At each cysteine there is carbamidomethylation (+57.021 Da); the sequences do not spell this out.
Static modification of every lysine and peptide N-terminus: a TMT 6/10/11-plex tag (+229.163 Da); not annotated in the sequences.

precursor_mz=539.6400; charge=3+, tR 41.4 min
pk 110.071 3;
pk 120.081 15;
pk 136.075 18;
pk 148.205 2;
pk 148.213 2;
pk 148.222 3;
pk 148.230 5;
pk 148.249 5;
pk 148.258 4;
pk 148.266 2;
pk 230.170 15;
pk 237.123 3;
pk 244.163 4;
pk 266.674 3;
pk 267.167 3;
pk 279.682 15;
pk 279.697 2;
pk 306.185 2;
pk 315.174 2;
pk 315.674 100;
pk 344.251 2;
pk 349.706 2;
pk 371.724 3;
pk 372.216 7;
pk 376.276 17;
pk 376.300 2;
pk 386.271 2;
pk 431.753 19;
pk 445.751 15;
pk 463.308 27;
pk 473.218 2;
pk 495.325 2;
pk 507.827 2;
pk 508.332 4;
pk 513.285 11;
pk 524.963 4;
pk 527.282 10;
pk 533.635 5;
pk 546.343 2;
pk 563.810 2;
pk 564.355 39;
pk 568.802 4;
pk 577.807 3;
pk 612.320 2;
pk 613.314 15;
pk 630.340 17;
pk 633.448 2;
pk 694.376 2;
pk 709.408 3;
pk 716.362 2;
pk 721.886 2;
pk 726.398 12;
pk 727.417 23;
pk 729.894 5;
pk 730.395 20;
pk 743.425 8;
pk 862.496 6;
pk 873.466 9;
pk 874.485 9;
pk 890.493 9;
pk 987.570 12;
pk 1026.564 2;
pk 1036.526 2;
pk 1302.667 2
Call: REDIFYTSK (high)
Formula: C68[13C]8H119N15[15N]2O21
Calculated monoisotopic mass: 1615.8976 Da
Mass error: +0.4 ppm
Intensity explained: 73%
Bond coverage: 7 of 8
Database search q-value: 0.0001
Species: Felis catus
Fragment annotation:
| m/z | ion |
|---|---|
| 376.276 | y1 |
| 463.308 | y2 |
| 564.355 | y3 |
| 727.417 | y4 |
| 874.485 | y5 |
| 987.570 | y6 |
| 386.271 | b1 |
| 630.340 | b3 |
| 315.674 | b3^2 |
| 743.425 | b4 |
| 372.216 | b4^2 |
| 890.493 | b5 |
| 445.751 | b5^2 |
| 527.282 | b6^2 |
| 577.807 | b7^2 |
| 546.343 | y3-H2O |
| 709.408 | y4-H2O |
| 613.314 | b3-NH3 |
| 726.398 | b4-NH3 |
| 873.466 | b5-NH3 |
| 1036.526 | b6-NH3 |
| 568.802 | b7-H2O^2 |
| 862.496 | a5 |
| 533.635 | prec-H2O^3 |
| 120.081 | immonium F |
| 136.075 | immonium Y |
| 230.170 | intact tag |

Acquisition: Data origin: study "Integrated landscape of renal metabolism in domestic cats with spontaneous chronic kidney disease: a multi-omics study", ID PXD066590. Taxon: Felis catus. Sample conditions: material: kidney medulla. The proteins had been digested by trypsin. Note that the instrument was Orbitrap Fusion Lumos.